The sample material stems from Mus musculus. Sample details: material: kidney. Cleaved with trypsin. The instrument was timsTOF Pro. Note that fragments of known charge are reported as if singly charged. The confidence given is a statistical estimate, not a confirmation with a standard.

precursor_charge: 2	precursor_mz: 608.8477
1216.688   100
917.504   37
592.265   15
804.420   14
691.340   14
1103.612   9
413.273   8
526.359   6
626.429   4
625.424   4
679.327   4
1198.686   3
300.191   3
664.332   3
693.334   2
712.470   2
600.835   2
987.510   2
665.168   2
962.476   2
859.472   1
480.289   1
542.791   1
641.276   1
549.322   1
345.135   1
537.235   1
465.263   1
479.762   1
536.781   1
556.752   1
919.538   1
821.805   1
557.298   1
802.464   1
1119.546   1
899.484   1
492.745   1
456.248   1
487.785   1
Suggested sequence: IK[Carboxymethyl]LLVSENSR (prob. 75%) / other (prob. 25%)
Assigned peaks:
300.191	b2
413.273	b3
526.359	b4
592.265	y5
625.424	b5
691.340	y6
712.470	b6
804.420	y7
899.484	y8-H2O
917.504	y8
1103.612	y9
1216.688	precursor